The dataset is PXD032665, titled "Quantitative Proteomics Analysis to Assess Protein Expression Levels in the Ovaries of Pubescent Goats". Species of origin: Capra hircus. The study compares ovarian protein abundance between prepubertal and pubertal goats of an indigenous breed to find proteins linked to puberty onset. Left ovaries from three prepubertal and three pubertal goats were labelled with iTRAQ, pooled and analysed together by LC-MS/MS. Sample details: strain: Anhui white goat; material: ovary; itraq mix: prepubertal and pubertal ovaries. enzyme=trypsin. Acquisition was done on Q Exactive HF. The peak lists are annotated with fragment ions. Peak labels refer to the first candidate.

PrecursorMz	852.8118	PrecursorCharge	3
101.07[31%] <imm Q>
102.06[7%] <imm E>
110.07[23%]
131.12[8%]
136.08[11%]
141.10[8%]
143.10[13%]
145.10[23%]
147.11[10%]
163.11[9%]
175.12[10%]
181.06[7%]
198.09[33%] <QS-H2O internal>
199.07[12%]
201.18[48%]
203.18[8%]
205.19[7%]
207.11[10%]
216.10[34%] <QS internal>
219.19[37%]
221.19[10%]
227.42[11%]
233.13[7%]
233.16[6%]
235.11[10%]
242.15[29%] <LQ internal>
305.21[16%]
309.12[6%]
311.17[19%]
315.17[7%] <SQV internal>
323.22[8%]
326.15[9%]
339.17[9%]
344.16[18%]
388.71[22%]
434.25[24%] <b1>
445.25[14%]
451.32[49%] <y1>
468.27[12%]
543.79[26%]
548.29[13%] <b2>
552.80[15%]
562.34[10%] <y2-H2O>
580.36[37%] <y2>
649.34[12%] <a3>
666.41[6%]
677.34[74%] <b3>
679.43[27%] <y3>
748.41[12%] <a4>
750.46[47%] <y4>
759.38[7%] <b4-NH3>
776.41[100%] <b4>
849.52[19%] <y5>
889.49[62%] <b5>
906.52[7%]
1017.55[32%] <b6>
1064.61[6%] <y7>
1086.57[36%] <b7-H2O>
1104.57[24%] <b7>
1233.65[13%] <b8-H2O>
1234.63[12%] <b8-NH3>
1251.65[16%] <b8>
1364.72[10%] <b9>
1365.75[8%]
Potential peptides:
#1 (+304.21)-ENEVLQSFLQSQVAVEK(+304.21), 99%
PTMs: an iTRAQ 8-plex tag on the N-terminus and an iTRAQ 8-plex tag on K17 | Molecular formula: C99[13C]14H186N28[15N]2O36 | Error: +3.1 ppm | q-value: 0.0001 | Source protein: GB1/RHD3-type G domain-containing protein (LOC108633177, A0A452E2Q8) | Neutral mass: 2555.414 Da | Residues whose order the peaks leave open: S11-Q12